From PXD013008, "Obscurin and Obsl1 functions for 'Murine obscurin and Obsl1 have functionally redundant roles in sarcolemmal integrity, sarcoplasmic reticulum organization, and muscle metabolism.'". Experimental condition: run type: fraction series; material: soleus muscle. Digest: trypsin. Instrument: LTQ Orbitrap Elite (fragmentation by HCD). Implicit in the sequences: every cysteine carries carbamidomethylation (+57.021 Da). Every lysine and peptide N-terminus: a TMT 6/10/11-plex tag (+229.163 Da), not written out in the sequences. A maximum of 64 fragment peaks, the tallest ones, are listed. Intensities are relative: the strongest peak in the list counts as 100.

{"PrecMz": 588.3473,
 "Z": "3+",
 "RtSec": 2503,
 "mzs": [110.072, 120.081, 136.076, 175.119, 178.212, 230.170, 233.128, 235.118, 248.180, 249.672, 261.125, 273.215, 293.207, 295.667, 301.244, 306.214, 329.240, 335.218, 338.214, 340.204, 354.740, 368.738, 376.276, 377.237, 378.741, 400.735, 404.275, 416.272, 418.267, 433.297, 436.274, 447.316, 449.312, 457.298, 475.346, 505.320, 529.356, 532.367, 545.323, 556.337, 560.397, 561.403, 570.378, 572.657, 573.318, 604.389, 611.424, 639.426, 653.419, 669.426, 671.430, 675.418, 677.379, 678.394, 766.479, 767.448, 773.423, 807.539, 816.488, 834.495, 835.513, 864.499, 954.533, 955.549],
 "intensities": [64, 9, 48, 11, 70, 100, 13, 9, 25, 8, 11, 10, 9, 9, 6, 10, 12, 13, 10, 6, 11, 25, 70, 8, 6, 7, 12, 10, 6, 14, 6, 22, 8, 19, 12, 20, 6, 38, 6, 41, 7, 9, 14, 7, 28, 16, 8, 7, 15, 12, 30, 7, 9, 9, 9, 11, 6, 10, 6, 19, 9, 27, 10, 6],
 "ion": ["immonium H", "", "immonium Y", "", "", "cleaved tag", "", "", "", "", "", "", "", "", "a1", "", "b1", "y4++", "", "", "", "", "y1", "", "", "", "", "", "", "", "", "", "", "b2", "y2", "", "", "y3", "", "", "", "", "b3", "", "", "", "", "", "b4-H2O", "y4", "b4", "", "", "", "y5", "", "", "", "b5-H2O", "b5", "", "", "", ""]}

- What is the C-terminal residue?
  Lysine, symbol K.

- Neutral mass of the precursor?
  Neutral mass: 1762.020 Da; formula: (m/z − 1.00728) × 3.

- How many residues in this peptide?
  Length: 11 residues.

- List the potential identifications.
  VQLTYYPHGVK
How sure: secure, 99%